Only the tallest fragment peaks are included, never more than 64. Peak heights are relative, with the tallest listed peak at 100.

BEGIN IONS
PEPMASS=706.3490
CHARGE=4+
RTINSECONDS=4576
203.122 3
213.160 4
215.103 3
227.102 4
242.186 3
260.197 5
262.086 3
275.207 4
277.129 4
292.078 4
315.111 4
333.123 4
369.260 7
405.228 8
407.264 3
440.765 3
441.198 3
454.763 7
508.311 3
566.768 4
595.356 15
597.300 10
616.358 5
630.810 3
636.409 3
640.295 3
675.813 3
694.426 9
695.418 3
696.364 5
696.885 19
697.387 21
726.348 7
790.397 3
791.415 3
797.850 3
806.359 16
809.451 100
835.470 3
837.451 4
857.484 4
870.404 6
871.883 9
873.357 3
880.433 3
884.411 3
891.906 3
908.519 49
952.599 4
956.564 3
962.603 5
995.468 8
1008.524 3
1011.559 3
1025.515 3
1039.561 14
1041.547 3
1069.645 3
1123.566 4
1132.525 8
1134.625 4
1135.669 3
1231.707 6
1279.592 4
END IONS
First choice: unidentified

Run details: Sample source (organism): Homo sapiens. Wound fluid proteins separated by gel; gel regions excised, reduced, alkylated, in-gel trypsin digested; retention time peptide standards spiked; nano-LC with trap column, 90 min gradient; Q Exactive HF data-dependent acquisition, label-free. Recorded for this sample: material: wound fluid; clinical group: fingertip amputation wound; treatment: silicone finger cap. The digestion used trypsin. Measurements were performed with Q Exactive HF as the instrument.